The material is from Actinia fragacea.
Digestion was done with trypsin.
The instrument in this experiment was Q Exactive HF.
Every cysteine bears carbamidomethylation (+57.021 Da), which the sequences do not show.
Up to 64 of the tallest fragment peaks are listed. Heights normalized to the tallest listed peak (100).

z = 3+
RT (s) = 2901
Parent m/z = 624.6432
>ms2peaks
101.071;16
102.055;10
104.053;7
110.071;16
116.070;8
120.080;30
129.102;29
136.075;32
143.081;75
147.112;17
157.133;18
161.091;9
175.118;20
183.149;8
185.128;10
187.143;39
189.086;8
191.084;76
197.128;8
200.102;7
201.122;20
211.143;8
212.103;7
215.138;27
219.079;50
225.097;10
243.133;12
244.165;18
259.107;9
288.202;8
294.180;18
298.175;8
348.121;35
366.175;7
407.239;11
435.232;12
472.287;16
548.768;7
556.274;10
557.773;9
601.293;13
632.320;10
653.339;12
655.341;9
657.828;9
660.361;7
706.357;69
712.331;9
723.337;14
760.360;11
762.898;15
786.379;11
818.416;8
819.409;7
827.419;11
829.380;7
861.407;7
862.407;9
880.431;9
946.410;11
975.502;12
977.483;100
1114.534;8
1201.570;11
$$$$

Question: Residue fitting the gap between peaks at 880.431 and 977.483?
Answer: For a gap of 97.052, the match is proline (P), with residue mass 97.053.

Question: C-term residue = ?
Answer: That is arginine (R).

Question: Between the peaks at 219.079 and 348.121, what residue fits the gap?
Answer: The gap amounts to 129.042; the matching residue is glutamate (E) at residue mass 129.043.

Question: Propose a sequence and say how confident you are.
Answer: SMELPISHPNYMPVTR (high)

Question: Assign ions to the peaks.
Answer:
m/z 175.12: y1
m/z 472.29: y4
m/z 880.43: y7
m/z 977.48: y8
m/z 1114.53: y9
m/z 557.77: y9++
m/z 1201.57: y10
m/z 601.29: y10++
m/z 657.83: y11++
m/z 706.36: y12++
m/z 762.90: y13++
m/z 827.42: y14++
m/z 219.08: b2
m/z 348.12: b3
m/z 548.77: y9-H2O++
m/z 818.42: y14-H2O++
m/z 191.08: a2
m/z 183.15: int LP-CO
m/z 197.13: int PV
m/z 201.12: int IS
m/z 211.14: int LP
m/z 212.10: int PN
m/z 215.14: int EL-CO
m/z 225.10: int SH
m/z 243.13: int EL
m/z 298.18: int PIS
m/z 435.23: int PISH
m/z 102.06: imm(E)
m/z 104.05: imm(M)
m/z 110.07: imm(H)
m/z 136.08: imm(Y)

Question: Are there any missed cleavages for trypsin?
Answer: No, none.

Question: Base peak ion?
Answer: The signal at m/z 977.483 corresponds to y8, namely the last 8 residues (PNYMPVTR), charge 1+.